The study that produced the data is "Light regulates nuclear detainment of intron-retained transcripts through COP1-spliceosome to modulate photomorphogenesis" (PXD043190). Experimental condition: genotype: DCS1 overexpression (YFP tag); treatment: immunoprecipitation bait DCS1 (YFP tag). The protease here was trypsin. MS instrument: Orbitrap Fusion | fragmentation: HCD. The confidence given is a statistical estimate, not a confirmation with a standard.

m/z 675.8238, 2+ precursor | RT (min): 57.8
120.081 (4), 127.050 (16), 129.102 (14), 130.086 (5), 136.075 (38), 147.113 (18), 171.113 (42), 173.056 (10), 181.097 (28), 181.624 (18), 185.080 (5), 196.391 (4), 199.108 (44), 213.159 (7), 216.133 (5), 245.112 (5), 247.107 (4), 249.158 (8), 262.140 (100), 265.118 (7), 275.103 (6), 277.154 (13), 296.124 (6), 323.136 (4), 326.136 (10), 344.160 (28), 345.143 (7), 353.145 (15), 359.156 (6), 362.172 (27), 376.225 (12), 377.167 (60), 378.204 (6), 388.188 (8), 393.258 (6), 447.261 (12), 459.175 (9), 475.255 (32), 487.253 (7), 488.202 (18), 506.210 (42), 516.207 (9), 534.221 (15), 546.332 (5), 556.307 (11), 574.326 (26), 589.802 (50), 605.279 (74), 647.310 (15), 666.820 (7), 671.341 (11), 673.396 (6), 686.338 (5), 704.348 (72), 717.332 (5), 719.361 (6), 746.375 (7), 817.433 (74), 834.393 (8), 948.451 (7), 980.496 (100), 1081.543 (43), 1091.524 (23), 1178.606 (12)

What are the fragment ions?
m/z 129.102: y1-H2O
m/z 130.086: y1-NH3
m/z 136.075: imm(Y)
m/z 147.113: y1
m/z 171.113: int PT-CO
m/z 173.056: b2
m/z 181.097: int PT-H2O
m/z 199.108: int PT
m/z 213.159: int LV
m/z 245.112: y2-NH3
m/z 247.107: int TY-H2O
m/z 249.158: int YL-CO
m/z 262.140: y2
m/z 265.118: int TY
m/z 277.154: int YL
m/z 344.160: int PTY-H2O
m/z 353.145: b4-H2O
m/z 359.156: y3-H2O
m/z 362.172: int PTY
m/z 376.225: int YLV
m/z 377.167: y3
m/z 378.204: int TYL
m/z 459.175: int VEN(+0.98)D
m/z 475.255: int PTYL
m/z 488.202: y4-H2O
m/z 506.210: y4
m/z 516.207: b5-H2O
m/z 534.221: b5
m/z 574.326: int PTYLV
m/z 589.802: y10(2+)
m/z 605.279: y5
m/z 647.310: b6
m/z 666.820: precursor-H2O(2+)
m/z 673.396: int PTYLVV
m/z 686.338: y6-H2O
m/z 704.348: y6
m/z 746.375: b7
m/z 817.433: y7
m/z 980.496: y8
m/z 1081.543: y9
m/z 1178.606: y10

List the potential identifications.
GDPTYLVVEN(+0.98)DK
Certainty: secure
Other contenders: none in contention

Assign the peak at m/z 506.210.
You are looking at y4 at m/z 506.210, which corresponds to the last 4 residues (ENDK), charge 1+.

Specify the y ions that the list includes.
y1, y2, y3, y4, y5, y6, y7, y8, y9 and y10.

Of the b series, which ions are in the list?
b2, b5, b6 and b7.

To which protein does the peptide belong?
Cytochrome b6-f complex iron-sulfur subunit, chloroplastic (petC, Q9ZR03), residues 135 to 146; the same sequence is also encoded elsewhere (other genes: 1).